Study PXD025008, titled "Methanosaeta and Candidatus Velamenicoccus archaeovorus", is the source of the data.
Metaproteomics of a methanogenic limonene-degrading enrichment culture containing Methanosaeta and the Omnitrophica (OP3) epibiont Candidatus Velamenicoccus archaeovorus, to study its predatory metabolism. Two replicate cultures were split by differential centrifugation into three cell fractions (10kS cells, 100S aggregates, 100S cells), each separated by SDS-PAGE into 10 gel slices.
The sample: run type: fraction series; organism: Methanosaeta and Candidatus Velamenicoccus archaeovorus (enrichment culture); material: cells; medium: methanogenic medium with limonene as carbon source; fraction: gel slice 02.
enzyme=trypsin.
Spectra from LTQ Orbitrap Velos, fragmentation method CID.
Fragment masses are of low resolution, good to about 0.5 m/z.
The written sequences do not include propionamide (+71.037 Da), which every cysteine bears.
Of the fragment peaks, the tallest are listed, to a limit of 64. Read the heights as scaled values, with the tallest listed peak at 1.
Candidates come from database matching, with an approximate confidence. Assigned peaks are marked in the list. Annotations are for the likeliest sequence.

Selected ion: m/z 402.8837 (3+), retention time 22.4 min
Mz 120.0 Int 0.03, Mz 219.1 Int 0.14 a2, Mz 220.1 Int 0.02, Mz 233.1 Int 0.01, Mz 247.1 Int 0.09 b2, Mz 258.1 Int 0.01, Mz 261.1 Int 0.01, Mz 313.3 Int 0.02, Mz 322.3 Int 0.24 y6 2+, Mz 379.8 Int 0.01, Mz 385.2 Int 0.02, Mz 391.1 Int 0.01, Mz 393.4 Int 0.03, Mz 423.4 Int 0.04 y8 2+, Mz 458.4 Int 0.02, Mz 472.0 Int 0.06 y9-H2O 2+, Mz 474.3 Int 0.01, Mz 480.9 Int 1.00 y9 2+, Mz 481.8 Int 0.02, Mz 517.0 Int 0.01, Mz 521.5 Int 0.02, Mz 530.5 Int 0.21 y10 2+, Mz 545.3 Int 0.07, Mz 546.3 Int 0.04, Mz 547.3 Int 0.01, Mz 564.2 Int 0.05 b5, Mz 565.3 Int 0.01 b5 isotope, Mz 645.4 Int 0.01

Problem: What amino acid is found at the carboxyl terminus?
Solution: Lysine (K).

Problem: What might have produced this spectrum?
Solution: FVDSDGKTPLK (secure, 99%)

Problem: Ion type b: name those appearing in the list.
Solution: b2 and b5.

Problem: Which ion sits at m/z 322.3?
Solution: The signal at m/z 322.3 is annotated y6 2+: the last 6 residues (GKTPLK), charge 2+.